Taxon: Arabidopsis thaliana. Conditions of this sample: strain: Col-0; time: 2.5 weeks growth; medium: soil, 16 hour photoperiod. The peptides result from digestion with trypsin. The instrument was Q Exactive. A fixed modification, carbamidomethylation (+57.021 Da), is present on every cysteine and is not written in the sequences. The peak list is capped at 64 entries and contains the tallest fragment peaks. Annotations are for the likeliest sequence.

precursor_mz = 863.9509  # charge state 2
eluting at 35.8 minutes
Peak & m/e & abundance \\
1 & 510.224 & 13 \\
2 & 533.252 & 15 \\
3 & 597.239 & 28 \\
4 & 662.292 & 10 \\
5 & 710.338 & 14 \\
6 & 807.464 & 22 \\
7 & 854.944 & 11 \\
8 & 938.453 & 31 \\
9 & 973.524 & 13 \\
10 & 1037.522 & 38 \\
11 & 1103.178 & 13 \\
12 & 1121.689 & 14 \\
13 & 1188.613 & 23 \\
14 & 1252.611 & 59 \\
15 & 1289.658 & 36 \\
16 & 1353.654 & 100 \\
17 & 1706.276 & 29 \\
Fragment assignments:
510.224  y4
710.338  y6
854.944  precursor-H2O++
938.453  y8
973.524  y9-CH4SO
1037.522  y9
1188.613  y11-CH4SO
1252.611  y11
1289.658  y12-CH4SO
1353.654  y12
Suggested sequence: IFITSQVEVLSSM(ox)EK [90%]
Chemical formula: C76H127N17O26S; Mass error: +0.8 ppm; Bonds covered: 6 of 14; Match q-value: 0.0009; Measured neutral mass: 1725.887 Da